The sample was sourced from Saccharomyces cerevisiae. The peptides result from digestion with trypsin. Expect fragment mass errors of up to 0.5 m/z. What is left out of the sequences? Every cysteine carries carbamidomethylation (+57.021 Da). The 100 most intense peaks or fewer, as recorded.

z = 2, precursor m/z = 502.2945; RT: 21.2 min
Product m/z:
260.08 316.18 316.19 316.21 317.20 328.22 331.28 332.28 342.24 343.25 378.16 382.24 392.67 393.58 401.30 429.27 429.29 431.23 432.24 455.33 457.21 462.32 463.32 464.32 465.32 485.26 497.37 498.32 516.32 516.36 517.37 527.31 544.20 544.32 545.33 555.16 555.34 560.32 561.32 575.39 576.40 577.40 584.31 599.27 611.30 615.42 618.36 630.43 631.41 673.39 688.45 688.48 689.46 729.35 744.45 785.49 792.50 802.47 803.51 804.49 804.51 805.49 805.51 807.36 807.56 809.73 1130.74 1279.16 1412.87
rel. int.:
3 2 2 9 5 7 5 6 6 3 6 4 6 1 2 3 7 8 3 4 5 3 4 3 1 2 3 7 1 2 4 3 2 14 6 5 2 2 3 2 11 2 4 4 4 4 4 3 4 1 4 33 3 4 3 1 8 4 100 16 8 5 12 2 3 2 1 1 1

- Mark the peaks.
  y2 (260.08) | b3 (316.21) | y3 (331.28) | a4 (401.30) | b4 (429.29) | y4 (462.32) | y5 (575.39) | b6 (673.39) | y6 (688.48) | y6 iso1 (689.46) | b7 (744.45) | y7-18 (785.49) | y7 (803.51) | y7 iso1 (804.49)

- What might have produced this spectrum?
  SIDLIMAIK (0.99)

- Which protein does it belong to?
  Ferric reductase transmembrane component 6 (FRE6, Q12473), residues 581 to 589.

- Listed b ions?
  b3, b4, b6 and b7.

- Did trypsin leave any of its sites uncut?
  Zero missed sites.

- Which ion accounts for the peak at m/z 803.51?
  It is y7 at m/z 803.51: the last 7 residues (DLIMAIK), charge 1+.